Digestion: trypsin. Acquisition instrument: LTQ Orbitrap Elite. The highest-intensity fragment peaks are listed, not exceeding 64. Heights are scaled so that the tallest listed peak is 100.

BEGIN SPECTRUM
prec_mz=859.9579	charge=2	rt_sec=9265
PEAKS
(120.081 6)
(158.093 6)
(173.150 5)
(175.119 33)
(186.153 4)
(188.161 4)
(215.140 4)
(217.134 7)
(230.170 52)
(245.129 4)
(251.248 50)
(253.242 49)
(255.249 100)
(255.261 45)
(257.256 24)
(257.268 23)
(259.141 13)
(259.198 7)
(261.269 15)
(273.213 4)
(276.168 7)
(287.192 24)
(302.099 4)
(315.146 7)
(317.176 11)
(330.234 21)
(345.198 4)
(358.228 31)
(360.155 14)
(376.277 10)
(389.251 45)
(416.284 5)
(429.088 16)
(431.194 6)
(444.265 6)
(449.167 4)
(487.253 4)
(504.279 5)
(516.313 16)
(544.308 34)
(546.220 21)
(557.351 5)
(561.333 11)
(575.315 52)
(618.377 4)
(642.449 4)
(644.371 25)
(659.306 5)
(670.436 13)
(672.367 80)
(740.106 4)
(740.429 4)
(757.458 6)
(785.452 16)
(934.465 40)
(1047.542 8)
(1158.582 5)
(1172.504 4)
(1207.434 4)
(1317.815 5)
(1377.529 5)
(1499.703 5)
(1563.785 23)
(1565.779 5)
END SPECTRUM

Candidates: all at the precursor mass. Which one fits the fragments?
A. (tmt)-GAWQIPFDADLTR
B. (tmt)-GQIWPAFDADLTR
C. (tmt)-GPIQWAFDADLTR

Chosen: A ((tmt)-GAWQIPFDADLTR). Match counts for b and y ions: 12 for A, 6 for B and 6 for C.

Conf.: confident
Fragment annotation: 120.08 imm. F, 158.09 y1-NH3, 175.12 y1, 215.14 internal LT, 217.13 internal PF-CO, 230.17 whole tag, 245.13 internal PF, 259.14 y2-NH3, 259.20 a1, 276.17 y2, 287.19 b1, 302.10 internal DAD, 315.15 internal WQ, 330.23 a2, 358.23 b2, 360.16 internal PFD, 389.25 y3, 431.19 internal PFDA, 449.17 internal FDAD, 487.25 y4-NH3, 504.28 y4, 516.31 a3, 544.31 b3, 546.22 internal PFDAD, 575.32 y5, 644.37 a4, 659.31 internal PFDADL, 672.37 b4, 757.46 a5, 785.45 b5, 934.47 y8, 1047.54 y9, 1158.58 y10-NH3